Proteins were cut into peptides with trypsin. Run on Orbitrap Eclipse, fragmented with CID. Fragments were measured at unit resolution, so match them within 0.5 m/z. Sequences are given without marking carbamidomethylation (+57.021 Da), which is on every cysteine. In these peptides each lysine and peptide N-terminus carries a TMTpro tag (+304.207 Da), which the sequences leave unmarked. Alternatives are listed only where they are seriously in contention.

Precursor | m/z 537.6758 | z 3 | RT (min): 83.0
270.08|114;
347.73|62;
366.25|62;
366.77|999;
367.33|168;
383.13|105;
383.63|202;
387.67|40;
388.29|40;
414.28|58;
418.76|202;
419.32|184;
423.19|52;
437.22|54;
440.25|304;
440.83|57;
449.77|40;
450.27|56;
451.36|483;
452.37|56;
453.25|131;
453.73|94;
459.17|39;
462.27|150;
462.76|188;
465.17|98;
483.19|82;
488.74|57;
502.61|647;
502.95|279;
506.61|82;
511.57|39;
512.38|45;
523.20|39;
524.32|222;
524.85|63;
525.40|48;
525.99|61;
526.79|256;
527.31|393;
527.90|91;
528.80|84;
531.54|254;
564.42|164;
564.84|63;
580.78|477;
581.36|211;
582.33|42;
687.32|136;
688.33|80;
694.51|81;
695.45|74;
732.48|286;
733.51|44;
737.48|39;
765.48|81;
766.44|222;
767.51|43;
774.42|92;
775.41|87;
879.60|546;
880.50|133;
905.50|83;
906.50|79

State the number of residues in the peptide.
Number of residues: 10.

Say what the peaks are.
451.36 is y1, 564.42 is y2, 732.48 is y4, 366.77 is y4++, 766.44 is b5, 879.60 is b6, 440.25 is b6++, 524.32 is b8++, 580.78 is b9++, 452.37 is y1 13C, 733.51 is y4 13C, 767.51 is b5 13C, 880.50 is b6 13C

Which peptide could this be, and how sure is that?
LGYAGLPALK, secure

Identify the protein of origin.
Transcriptional regulator, RpiR family (KY5_4631c, A0A291QD82), residues 69 to 78.

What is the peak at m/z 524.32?
The peak at m/z 524.32 is assigned to b8++, which represents the first 8 residues (LGYAGLPA), charge 2+.

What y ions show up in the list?
y1, y2 and y4.

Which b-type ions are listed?
b5, b6, b8 and b9.